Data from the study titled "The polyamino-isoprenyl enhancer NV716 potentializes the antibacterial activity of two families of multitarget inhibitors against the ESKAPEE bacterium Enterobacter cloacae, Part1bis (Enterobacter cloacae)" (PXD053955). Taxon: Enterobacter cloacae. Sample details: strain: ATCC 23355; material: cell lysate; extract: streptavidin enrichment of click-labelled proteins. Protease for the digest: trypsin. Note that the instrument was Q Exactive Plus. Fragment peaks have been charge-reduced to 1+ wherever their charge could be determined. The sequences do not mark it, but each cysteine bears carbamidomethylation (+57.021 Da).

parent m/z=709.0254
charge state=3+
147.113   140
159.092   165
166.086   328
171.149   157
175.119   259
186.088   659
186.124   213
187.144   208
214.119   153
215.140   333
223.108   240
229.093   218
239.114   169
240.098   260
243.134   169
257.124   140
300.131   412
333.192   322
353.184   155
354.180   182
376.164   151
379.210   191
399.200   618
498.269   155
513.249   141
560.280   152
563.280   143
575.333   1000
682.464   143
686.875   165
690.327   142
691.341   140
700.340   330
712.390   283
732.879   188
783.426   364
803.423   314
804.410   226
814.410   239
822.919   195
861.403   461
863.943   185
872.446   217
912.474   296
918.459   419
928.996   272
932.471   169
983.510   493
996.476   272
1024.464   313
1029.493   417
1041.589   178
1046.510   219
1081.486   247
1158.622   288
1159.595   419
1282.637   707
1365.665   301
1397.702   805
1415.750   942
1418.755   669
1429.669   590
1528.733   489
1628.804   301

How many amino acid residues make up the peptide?
Residues: 21.

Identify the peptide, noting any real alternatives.
NANVVVVM[Oxidation]GGNAAEAHPVGFR - secure

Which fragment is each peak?
175.119 -> y1, 379.210 -> y3, 575.333 -> y5, 712.390 -> y6, 783.426 -> y7, 912.474 -> y8, 983.510 -> y9, 1282.637 -> y13, 1429.669 -> y14, 1528.733 -> y15, 814.410 -> y16++, 863.943 -> y17++, 186.088 -> b2, 300.131 -> b3, 399.200 -> b4, 498.269 -> b5, 1365.665 -> y14-CH4SO, 229.093 -> internal-GGN, 257.124 -> internal-NAA